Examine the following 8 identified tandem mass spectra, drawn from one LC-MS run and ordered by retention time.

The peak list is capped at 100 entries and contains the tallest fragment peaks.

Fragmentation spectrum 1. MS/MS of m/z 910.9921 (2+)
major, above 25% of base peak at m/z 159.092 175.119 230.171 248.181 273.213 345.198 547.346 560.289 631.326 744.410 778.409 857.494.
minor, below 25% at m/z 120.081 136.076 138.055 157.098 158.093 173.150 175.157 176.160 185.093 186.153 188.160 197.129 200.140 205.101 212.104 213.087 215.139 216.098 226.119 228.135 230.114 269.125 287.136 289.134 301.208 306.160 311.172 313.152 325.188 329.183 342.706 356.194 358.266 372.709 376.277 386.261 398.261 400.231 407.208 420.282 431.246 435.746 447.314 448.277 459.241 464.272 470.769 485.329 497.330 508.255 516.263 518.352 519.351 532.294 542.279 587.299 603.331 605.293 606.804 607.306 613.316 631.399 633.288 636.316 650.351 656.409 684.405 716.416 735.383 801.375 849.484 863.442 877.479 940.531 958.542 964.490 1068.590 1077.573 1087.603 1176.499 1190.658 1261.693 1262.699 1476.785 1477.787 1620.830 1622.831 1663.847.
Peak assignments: 158.093 [y(1)-NH3], 175.119 [y(1)], 230.171 [intact tag], 269.125 [internal-NTA-H2O], 287.136 [internal-NTA], 289.134 [y(2)-NH3], 306.160 [y(2)], 311.172 [internal-TQV-H2O], 329.183 [internal-TQV], 345.198 [b(1)], 356.194 [internal-QVQ], 407.208 [y(3)], 431.246 [a(2)], 459.241 [b(2)], 508.255 [y(4)], 532.294 [a(3)], 542.279 [b(3)-H2O], 560.289 [b(3)], 603.331 [a(4)], 613.316 [b(4)-H2O], 631.326 [b(4)], 636.316 [y(5)], 716.416 [a(5)], 735.383 [y(6)], 744.410 [b(5)], 857.494 [b(6)], 863.442 [y(7)], 940.531 [b(7)-H2O], 958.542 [b(7)], 964.490 [y(8)], 1068.590 [b(8)-H2O], 1077.573 [y(9)], 1190.658 [y(10)], 1261.693 [y(11)], 1262.699 [y(11) isotope], 1476.785 [y(13)], 1477.787 [y(13) isotope]
Best match: (tmt)-DNTALLTQVQTTMR
ID confidence: firm
Next best: none found
Observed mass: 1819.970 Da

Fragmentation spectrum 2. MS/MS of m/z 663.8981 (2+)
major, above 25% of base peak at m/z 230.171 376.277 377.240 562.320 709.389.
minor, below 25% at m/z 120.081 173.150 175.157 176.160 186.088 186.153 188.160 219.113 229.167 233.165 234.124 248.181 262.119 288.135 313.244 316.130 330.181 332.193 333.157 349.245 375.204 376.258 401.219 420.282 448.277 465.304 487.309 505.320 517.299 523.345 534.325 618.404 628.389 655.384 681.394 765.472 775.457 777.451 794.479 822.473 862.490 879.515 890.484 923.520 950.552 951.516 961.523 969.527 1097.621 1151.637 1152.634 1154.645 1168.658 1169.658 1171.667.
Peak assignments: 120.081 [F immonium], 186.088 [internal-AN], 230.171 [intact tag], 234.124 [internal-NF-CO], 262.119 [internal-NF], 333.157 [internal-ANF], 349.245 [a(1)], 375.204 [internal-NFI], 376.277 [y(1)], 377.240 [b(1)], 420.282 [a(2)], 448.277 [b(2)], 487.309 [y(2)-H2O], 505.320 [y(2)], 534.325 [a(3)], 562.320 [b(3)], 618.404 [y(3)], 655.384 [prec-NH3++], 681.394 [a(4)], 709.389 [b(4)], 765.472 [y(4)], 794.479 [a(5)], 822.473 [b(5)], 862.490 [y(5)-NH3], 879.515 [y(5)], 923.520 [a(6)], 950.552 [y(6)], 951.516 [b(6)]
Best match: (tmt)-FANFIEK(tmt)
ID confidence: firm
Next best: none found
Observed mass: 1325.782 Da

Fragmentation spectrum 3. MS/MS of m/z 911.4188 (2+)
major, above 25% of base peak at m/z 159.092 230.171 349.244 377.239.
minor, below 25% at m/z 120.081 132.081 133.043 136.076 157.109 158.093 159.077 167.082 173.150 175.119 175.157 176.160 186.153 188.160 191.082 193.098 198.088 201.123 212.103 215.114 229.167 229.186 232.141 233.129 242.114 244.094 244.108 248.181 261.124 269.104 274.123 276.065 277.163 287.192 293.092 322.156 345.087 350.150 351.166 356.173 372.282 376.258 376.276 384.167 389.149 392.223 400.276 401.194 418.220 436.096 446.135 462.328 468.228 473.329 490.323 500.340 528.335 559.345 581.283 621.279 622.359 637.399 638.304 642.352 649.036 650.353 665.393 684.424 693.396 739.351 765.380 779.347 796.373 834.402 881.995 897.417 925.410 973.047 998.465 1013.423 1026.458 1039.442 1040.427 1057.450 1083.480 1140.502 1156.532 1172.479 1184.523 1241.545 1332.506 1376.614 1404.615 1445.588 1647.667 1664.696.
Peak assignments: 120.081 [F immonium], 133.043 [C(cam) immonium], 136.076 [Y immonium], 157.109 [y(1)-H2O], 158.093 [y(1)-NH3], 159.077 [internal-TG], 159.092 [W immonium], 175.119 [y(1)], 215.114 [y(2)-NH3], 230.171 [intact tag], 232.141 [y(2)], 244.108 [internal-WG], 274.123 [internal-IC(cam)], 276.065 [internal-C(cam)D], 322.156 [internal-YW-CO], 349.244 [a(1)], 350.150 [internal-YW], 377.239 [b(1)], 389.149 [internal-IC(cam)D], 401.194 [y(3)-NH3], 418.220 [y(3)], 436.096 [internal-C(cam)DC(cam)], 462.328 [a(2)], 490.323 [b(2)], 581.283 [y(4)], 621.279 [y(5)-NH3], 622.359 [a(3)], 638.304 [y(5)], 650.353 [b(3)], 739.351 [y(6)], 765.380 [b(4)], 779.347 [y(7)-NH3], 796.373 [y(7)], 897.417 [y(8)], 925.410 [b(5)], 998.465 [a(6)], 1026.458 [b(6)], 1039.442 [y(9)-H2O], 1040.427 [y(9)-NH3], 1057.450 [y(9)], 1083.480 [b(7)], 1156.532 [a(8)], 1172.479 [y(10)], 1184.523 [b(8)], 1241.545 [b(9)], 1332.506 [y(11)], 1376.614 [a(10)], 1404.615 [b(10)], 1445.588 [y(12)]
Best match: (tmt)-FIC(cam)DC(cam)TGTGYWGR
ID confidence: firm
Next best: none found
Observed mass: 1820.823 Da

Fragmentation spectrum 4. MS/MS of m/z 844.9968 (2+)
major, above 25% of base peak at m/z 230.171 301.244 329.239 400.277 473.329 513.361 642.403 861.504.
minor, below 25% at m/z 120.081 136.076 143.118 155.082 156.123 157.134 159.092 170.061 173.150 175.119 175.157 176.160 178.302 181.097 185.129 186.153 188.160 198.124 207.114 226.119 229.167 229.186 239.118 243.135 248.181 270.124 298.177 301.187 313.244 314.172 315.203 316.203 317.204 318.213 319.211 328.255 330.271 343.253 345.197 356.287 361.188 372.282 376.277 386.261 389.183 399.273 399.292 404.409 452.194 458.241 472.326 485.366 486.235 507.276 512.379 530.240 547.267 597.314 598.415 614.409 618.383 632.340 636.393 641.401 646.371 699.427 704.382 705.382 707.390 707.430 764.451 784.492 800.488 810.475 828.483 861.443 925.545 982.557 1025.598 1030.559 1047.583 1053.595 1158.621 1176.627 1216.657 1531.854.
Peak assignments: 136.076 [Y immonium], 155.082 [internal-PG], 157.134 [internal-AI-CO], 159.092 [W immonium], 185.129 [internal-AI], 226.119 [internal-PGA], 230.171 [intact tag], 243.135 [internal-IE], 301.244 [a(1)], 314.172 [internal-AIE], 329.239 [b(1)], 372.282 [a(2)], 376.277 [y(1)], 389.183 [internal-PGAY], 400.277 [b(2)], 473.329 [y(2)], 485.366 [a(3)], 486.235 [internal-PGAYP], 513.361 [b(3)], 614.409 [a(4)], 618.383 [y(3)-H2O], 636.393 [y(3)], 642.403 [b(4)], 707.430 [y(4)], 764.451 [y(5)], 800.488 [a(5)], 810.475 [b(5)-H2O], 828.483 [b(5)], 861.504 [y(6)], 925.545 [b(6)], 982.557 [b(7)], 1025.598 [a(8)], 1030.559 [y(7)-NH3], 1047.583 [y(7)], 1053.595 [b(8)], 1158.621 [y(8)-H2O], 1176.627 [y(8)], 1216.657 [b(9)]
Best match: (tmt)-VAIEWPGAYPK(tmt)
ID confidence: firm
Next best: none found
Observed mass: 1687.979 Da

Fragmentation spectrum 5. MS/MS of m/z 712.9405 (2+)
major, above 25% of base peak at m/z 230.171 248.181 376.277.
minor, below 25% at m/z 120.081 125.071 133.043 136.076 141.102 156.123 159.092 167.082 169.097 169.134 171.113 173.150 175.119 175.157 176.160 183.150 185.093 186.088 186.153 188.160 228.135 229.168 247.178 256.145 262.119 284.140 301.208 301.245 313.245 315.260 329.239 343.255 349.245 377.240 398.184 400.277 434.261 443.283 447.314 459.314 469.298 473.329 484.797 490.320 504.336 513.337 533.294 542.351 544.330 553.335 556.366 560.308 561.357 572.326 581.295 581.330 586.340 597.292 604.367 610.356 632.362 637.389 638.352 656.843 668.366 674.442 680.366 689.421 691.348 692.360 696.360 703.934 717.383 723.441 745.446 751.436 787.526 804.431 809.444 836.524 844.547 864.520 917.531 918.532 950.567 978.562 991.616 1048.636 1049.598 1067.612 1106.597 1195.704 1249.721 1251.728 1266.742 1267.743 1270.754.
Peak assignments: 120.081 [F immonium], 230.171 [intact tag], 262.119 [internal-GFG], 349.245 [a(1)], 376.277 [y(1)], 377.240 [b(1)], 434.261 [b(2)], 447.314 [y(2)], 544.330 [y(3)-NH3], 553.335 [a(3)], 561.357 [y(3)], 581.330 [b(3)], 610.356 [a(4)], 638.352 [b(4)], 674.442 [y(4)], 703.934 [prec-H2O++], 723.441 [a(5)], 751.436 [b(5)], 787.526 [y(5)], 836.524 [a(6)], 844.547 [y(6)], 864.520 [b(6)], 950.567 [a(7)], 978.562 [b(7)], 991.616 [y(7)], 1048.636 [y(8)], 1049.598 [b(8)]
Best match: (tmt)-FGFGLLNAK(tmt)
ID confidence: firm
Next best: none found
Observed mass: 1423.866 Da

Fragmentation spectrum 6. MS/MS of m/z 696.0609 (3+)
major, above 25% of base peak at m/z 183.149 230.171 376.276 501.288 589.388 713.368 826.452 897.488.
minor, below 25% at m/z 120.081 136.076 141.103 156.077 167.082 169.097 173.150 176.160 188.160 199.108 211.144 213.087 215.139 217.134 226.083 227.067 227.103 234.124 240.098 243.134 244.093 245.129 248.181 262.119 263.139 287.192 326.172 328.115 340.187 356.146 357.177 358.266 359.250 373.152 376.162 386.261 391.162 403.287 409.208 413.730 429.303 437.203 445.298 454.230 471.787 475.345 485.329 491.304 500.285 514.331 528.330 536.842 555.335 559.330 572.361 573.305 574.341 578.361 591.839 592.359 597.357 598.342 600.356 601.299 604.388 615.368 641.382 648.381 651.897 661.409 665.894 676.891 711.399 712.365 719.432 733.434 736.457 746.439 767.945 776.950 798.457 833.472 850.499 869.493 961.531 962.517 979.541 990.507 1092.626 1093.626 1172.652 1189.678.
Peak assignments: 120.081 [F immonium], 141.103 [internal-AP-CO], 169.097 [internal-AP], 183.149 [internal-PL-CO], 211.144 [internal-PL], 213.087 [internal-DP], 215.139 [internal-LE-CO], 226.083 [internal-EN-H2O], 230.171 [intact tag], 234.124 [internal-NF-CO], 243.134 [internal-LE], 244.093 [internal-EN], 262.119 [internal-NF], 287.192 [b(1)], 326.172 [internal-PDL], 328.115 [internal-DPD], 340.187 [internal-PLE], 357.177 [internal-LEN], 358.266 [a(2)], 359.250 [y(1)-NH3], 373.152 [internal-ENF-H2O], 376.162 [internal-NFN], 376.276 [y(1)], 386.261 [b(2)], 391.162 [internal-ENF], 454.230 [internal-PLEN], 475.345 [y(2)], 501.288 [b(3)], 572.361 [y(3)-NH3], 589.388 [y(3)], 598.342 [b(4)], 601.299 [internal-PLENF], 713.368 [b(5)], 719.432 [y(4)-NH3], 736.457 [y(4)], 798.457 [a(6)], 826.452 [b(6)], 833.472 [y(5)-NH3], 850.499 [y(5)], 869.493 [a(7)], 897.488 [b(7)], 961.531 [y(6)-H2O], 962.517 [y(6)-NH3], 979.541 [y(6)], 1092.626 [y(7)], 1093.626 [y(7) isotope], 1172.652 [y(8)-NH3], 1189.678 [y(8)]
Best match: (tmt)-GVDPDLAPLENFNVK(tmt)
ID confidence: firm
Next best: none found
Observed mass: 2085.161 Da

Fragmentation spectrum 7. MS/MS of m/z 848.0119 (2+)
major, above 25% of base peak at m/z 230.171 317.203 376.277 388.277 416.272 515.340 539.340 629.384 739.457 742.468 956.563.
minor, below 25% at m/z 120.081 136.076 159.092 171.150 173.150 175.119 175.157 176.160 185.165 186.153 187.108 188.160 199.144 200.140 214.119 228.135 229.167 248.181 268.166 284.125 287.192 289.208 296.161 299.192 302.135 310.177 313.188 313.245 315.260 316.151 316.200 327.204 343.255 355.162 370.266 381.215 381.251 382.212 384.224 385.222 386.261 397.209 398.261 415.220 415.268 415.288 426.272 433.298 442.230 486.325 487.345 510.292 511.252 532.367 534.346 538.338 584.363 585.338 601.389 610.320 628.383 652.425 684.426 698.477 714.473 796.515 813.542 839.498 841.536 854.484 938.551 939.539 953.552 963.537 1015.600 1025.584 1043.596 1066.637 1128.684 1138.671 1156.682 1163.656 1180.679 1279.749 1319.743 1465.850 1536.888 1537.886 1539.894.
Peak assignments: 136.076 [Y immonium], 171.150 [internal-VV-CO], 199.144 [internal-VV], 200.140 [internal-NL-CO], 214.119 [internal-VN], 228.135 [internal-NL], 230.171 [intact tag], 284.125 [internal-VDS-H2O], 289.208 [a(1)], 302.135 [internal-VDS], 313.188 [internal-VVN], 316.151 [internal-DSI], 317.203 [b(1)], 327.204 [internal-VNL], 376.277 [y(1)], 388.277 [a(2)], 398.261 [b(2)-H2O], 415.220 [internal-LVDS], 416.272 [b(2)], 426.272 [internal-VVNL], 442.230 [internal-NLVD], 487.345 [a(3)], 515.340 [b(3)], 539.340 [y(2)], 601.389 [a(4)], 629.384 [b(4)], 652.425 [y(3)], 714.473 [a(5)], 739.457 [y(4)], 742.468 [b(5)], 813.542 [a(6)], 839.498 [prec-NH3++], 841.536 [b(6)], 854.484 [y(5)], 938.551 [b(7)-H2O], 939.539 [b(7)-NH3], 953.552 [y(6)], 956.563 [b(7)], 1015.600 [a(8)], 1025.584 [b(8)-H2O], 1043.596 [b(8)], 1066.637 [y(7)], 1128.684 [a(9)], 1138.671 [b(9)-H2O], 1156.682 [b(9)], 1163.656 [y(8)-NH3], 1180.679 [y(8)], 1279.749 [y(9)], 1319.743 [b(10)]
Best match: (tmt)-SVVNLVDSIYK(tmt)
ID confidence: firm
Next best: none found
Observed mass: 1694.009 Da

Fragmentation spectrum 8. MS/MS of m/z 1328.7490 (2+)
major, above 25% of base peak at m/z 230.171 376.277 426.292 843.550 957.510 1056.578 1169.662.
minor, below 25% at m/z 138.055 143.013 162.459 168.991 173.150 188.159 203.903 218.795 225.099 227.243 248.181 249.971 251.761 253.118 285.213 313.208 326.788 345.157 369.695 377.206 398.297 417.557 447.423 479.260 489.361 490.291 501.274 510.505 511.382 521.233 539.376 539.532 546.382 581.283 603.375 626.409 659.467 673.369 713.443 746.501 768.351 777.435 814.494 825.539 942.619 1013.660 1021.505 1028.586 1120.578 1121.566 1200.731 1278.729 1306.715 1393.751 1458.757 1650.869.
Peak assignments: 230.171 [intact tag], 345.157 [internal-SWA], 376.277 [y(1)], 377.206 [b(1)], 426.292 [b(2)-CH4SO], 489.361 [y(2)], 490.291 [b(2)], 539.376 [b(3)-CH4SO], 546.382 [y(3)], 603.375 [b(3)], 626.409 [b(4)-CH4SO], 659.467 [y(4)], 713.443 [b(5)-CH4SO], 746.501 [y(5)], 777.435 [b(5)], 825.539 [y(6)-H2O], 843.550 [y(6)], 942.619 [y(7)], 957.510 [b(7)-CH4SO], 1013.660 [y(8)], 1021.505 [b(7)], 1056.578 [b(8)-CH4SO], 1120.578 [b(8)], 1169.662 [b(9)-CH4SO], 1306.715 [b(10)-CH4SO], 1393.751 [b(11)-CH4SO], 1650.869 [b(13)-CH4SO]
Best match: (tmt)-M(ox)LISSEDVLHSWAVPSLGLK(tmt)
ID confidence: firm
Next best: none found
Observed mass: 2655.483 Da

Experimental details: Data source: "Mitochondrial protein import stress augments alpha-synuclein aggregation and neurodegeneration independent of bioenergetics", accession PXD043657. The sample comes from Mus musculus. Mouse model of Parkinson disease expressing A53T alpha-synuclein was compared with the same model carrying a mild mitochondrial protein import clogger (Ant1 mutant). Detergent-insoluble fractions of spinal cord were analysed by TMT proteomics to find co-aggregating mitochondrial proteins. Experimental condition: material: spinal cord, Triton X-100 insoluble fraction; extract: 0.5% Triton X-100 insoluble fraction. Protein cleavage by trypsin. MS/MS acquired on Orbitrap Fusion Lumos.